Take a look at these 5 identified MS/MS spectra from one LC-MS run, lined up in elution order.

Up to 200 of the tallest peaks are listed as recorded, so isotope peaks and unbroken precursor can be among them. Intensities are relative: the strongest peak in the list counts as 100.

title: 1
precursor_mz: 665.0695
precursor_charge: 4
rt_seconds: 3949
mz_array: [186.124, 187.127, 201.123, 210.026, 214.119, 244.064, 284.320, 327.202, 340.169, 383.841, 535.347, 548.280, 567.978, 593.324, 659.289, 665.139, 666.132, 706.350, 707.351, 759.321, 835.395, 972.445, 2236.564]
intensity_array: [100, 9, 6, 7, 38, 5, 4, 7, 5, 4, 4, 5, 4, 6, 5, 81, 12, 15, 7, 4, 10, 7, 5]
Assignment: NVLEGRGTEEAALSSGNHESASAQSR [high]
Cleavages seen: 7 of 25; Source protein: Uncharacterized protein (LtaPh_1612200, A0A640KCQ4); Location: 1667-1692
Interpreted peaks: 186.124 is a2, 187.127 is a2+i, 201.123 is internal LS, 214.119 is b2, 327.202 is b3, 548.280 is y5, 659.289 is y13^2, 706.350 is y7, 707.351 is y7+i, 835.395 is y8, 972.445 is y9

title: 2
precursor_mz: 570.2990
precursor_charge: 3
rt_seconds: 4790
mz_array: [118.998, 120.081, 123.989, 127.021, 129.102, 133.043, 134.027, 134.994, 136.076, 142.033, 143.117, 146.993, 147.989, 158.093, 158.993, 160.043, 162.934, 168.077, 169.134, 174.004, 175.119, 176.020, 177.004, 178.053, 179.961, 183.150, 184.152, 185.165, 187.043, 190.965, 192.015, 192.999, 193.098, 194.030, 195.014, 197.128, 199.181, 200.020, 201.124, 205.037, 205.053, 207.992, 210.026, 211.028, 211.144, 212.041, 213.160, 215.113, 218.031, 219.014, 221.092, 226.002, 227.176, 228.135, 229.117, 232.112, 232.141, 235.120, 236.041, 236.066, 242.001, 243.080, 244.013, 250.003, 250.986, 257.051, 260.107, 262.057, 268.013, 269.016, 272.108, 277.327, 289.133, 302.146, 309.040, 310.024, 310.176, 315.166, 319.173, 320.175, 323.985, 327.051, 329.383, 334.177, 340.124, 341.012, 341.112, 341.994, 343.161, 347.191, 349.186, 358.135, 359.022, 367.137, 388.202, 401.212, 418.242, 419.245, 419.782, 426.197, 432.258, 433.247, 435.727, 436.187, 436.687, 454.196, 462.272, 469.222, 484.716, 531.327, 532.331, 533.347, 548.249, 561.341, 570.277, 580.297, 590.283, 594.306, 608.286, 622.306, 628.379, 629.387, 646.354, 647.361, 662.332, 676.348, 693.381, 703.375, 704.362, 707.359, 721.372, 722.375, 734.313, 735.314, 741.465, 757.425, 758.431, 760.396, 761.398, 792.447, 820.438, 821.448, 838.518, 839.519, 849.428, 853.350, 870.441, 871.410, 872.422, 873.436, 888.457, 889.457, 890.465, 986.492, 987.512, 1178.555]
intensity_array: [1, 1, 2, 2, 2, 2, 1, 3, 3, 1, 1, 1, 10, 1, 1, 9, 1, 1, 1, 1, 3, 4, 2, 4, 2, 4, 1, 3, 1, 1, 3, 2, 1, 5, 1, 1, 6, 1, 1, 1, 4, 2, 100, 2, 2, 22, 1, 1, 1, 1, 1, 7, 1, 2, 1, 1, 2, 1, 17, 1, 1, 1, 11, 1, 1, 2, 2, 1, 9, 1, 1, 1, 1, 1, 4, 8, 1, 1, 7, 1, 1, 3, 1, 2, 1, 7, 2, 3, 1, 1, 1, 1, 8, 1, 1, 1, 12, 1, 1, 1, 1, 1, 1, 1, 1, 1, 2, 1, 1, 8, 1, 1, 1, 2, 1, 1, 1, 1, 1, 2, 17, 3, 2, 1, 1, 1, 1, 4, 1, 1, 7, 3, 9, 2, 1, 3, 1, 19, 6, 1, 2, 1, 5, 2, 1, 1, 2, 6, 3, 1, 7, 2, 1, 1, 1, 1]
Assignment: REFDADHPLPVVGTR [high]
Cleavages seen: 8 of 14; Source protein: Large ribosomal subunit protein uL15/eL18 domain-containing protein (LtaPh_1600200, A0A640KE63); Location: 105-119
Interpreted peaks: 120.081 is immonium F, 158.093 is y1-17, 175.119 is y1, 432.258 is y4, 436.187 is b7^2, 484.716 is b8^2, 531.327 is y5, 532.331 is y5+i, 548.249 is b4, 628.379 is y6, 629.387 is y6+i, 734.313 is b6, 735.314 is b6+i, 741.465 is y7, 838.518 is y8, 839.519 is y8+i, 1178.555 is b10
Probably mixed in: VC[Carbamidomethyl]KGYLVQGGDIVSGR (3+), giving 232.141 is y2, 260.107 is b2, 319.173 is y3, 388.202 is b3, 418.242 is y4, 608.286 is b5, 646.354 is y6, 703.375 is y7, 721.372 is b6, 760.396 is y8, 820.438 is b7, 888.457 is y9

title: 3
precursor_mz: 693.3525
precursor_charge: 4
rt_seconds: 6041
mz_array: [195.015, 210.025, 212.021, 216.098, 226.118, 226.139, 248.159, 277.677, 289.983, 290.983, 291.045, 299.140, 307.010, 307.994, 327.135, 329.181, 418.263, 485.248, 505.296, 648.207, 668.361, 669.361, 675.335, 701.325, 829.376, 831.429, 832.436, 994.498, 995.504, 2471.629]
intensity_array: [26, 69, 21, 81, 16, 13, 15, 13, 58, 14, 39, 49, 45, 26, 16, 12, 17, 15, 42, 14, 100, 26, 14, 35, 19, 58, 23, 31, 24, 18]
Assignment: TNLPQRKPQNQWEGVYYYSGITK [high]
Cleavages seen: 8 of 22; Source protein: Pentacotripeptide-repeat region of PRORP domain-containing protein (LtaPh_2904451, A0A640KL19); Location: 20-42
Interpreted peaks: 216.098 is b2, 226.118 is internal PQ, 248.159 is y2, 299.140 is internal YY-28, 327.135 is internal YY, 329.181 is b3, 418.263 is y4, 505.296 is y5, 668.361 is y6, 669.361 is y6+i, 831.429 is y7, 832.436 is y7+i, 994.498 is y8, 995.504 is y8+i

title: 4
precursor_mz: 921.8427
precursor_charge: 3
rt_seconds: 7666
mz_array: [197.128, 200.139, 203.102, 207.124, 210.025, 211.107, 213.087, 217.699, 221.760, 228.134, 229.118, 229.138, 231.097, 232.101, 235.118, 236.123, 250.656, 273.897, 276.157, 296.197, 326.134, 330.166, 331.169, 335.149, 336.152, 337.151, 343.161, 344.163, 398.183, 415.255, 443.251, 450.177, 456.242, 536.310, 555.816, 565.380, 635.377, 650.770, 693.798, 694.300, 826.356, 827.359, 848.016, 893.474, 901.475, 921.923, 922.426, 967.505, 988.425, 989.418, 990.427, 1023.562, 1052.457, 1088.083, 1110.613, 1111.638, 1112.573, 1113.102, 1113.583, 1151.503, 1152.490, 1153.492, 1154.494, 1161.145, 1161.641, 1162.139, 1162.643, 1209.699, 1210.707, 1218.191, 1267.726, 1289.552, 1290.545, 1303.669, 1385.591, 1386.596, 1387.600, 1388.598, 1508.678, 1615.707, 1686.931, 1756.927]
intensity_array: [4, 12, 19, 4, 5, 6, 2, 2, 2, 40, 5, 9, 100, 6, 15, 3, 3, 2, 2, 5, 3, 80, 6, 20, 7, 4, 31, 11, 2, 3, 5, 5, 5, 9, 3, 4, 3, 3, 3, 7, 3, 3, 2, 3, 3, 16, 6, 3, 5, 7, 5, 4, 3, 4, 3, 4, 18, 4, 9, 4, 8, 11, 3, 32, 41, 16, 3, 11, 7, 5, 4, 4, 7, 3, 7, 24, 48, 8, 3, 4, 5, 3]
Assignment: TEVLPVVIRPPTSYVPNHEVFLEK [high]
Cleavages seen: 8 of 23; Source protein: Small ribosomal subunit protein mS41 (LtaPh_3306500, A0A640KQY2); Location: 38-61
Interpreted peaks: 197.128 is internal PV, 203.102 is a2, 211.107 is internal EV-18, 213.087 is b2-18, 229.118 is internal EV, 231.097 is b2, 232.101 is b2+i, 276.157 is y2, 296.197 is internal PVV, 330.166 is b3, 331.169 is b3+i, 415.255 is a4, 443.251 is b4, 536.310 is y4, 565.380 is internal PVVIR, 635.377 is y5, 901.475 is y7, 1112.573 is y9, 1113.583 is y9+i, 1161.145 is y20^2, 1161.641 is y20^2+i, 1162.139 is y20^2+2i, 1162.643 is y20^2+3i
Probably mixed in: NLDIPHYYLFDDC[Carbamidomethyl]R (2+), giving 228.134 is b2, 335.149 is y2, 343.161 is b3, 450.177 is y3, 456.242 is b4, 988.425 is y7, 1385.591 is y10

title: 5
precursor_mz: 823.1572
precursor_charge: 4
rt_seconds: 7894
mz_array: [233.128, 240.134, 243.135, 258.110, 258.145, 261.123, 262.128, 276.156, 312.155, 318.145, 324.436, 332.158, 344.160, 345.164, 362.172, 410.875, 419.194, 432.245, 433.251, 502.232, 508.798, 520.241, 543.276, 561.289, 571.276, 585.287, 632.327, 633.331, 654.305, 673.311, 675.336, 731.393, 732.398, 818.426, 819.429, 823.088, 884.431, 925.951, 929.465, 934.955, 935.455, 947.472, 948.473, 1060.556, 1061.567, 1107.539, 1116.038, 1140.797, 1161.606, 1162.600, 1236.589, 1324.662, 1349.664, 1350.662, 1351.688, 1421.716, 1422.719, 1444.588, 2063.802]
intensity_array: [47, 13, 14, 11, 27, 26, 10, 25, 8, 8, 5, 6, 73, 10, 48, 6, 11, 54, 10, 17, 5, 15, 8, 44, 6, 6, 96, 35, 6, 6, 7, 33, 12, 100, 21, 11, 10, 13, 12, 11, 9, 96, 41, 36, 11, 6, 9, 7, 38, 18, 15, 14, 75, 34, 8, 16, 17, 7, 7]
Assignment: LPLTDRHNTWDPSYATPYTLESVAEGVEK [high]
Cleavages seen: 13 of 28; Source protein: Enoyl-CoA hydratase/isomerase domain-containing protein (LtaPh_3633800, A0A640KUU3); Location: 547-575
Interpreted peaks: 233.128 is internal PY-28, 243.135 is internal LE, 258.110 is internal AEG, 258.145 is y2-18, 261.123 is internal PY, 262.128 is internal PY+i, 276.156 is y2, 344.160 is internal TPY-18, 345.164 is internal TPY-18+i, 362.172 is internal TPY, 419.194 is internal PSYA, 432.245 is y4, 433.251 is y4+i, 520.241 is internal PSYAT, 543.276 is y5-18, 561.289 is y5, 632.327 is y6, 633.331 is y6+i, 675.336 is b11^2, 731.393 is y7, 732.398 is y7+i, 818.426 is y8, 819.429 is y8+i, 884.431 is b15^2, 925.951 is b16-18^2, 929.465 is y9-18, 934.955 is b16^2, 935.455 is b16^2+i, 947.472 is y9, 948.473 is y9+i, 1060.556 is y10, 1061.567 is y10+i, 1161.606 is y11, 1162.600 is y11+i, 1236.589 is b21^2, 1324.662 is y12, 1349.664 is b11, 1350.662 is b11+i, 1421.716 is y13, 1422.719 is y13+i

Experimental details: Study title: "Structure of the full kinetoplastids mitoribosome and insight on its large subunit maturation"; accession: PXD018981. The study's record names Leishmania tarentolae and Trypanosoma cruzi cruzi. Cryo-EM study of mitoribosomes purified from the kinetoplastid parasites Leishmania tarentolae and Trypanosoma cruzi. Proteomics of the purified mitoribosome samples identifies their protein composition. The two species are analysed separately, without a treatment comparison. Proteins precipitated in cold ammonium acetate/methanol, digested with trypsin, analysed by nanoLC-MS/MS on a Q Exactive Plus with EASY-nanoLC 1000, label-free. The proteins were cleaved with trypsin.